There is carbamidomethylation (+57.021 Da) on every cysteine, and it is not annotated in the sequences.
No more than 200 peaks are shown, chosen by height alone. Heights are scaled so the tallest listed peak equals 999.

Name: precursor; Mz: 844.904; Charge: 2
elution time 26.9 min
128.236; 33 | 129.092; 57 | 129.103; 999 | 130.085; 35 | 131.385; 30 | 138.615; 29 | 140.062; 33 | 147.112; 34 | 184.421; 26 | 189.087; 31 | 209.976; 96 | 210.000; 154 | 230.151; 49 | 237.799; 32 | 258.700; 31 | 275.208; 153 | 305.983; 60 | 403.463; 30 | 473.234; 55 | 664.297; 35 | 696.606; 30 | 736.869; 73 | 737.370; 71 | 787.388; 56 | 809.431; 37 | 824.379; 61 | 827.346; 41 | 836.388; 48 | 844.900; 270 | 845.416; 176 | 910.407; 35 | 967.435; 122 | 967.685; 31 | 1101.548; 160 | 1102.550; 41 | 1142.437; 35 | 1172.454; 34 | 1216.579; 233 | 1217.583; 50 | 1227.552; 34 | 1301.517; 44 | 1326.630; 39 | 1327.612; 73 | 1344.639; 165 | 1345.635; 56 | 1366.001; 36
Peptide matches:
1) DTKQDYEYEELKK, probability 0.99
Modifications: none; Elemental formula: C74H113N17O28; Calculated mass: 1687.7941 Da; Intensity explained: 69%; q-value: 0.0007; Species: Clostridioides difficile; Stretches of unproven order: Y6-E7, Y8-E9
Peak identities: 129.10 is y1-H2O, 844.90 is precursor 2+, 1216.58 is y9, 1344.64 is y10, 1101.55 is y8, 275.21 is y2, 736.87 is y11 2+, 1327.61 is y10-NH3, 737.37 is y11 2+ M+1, 787.39 is y12 2+, 1345.64 is y10 M+1, 473.23 is b4, 1217.58 is y9 M+1, 836.39 is precursor-NH3 2+, 1301.52 is b10, 1102.55 is y8 M+1, 1326.63 is y10-H2O, 809.43 is y6, 130.09 is y1-NH3, 664.30 is y10-NH3 2+, 1172.45 is b9, 147.11 is y1, 189.09 is a2

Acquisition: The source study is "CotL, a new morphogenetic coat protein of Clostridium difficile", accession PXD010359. Species sampled: Clostridioides difficile 630. Conditions of this sample: strain: 630; material: spores; extract: total spore proteins, urea 8 M. Cleaved with trypsin. Spectra from Q Exactive HF, fragmentation method HCD.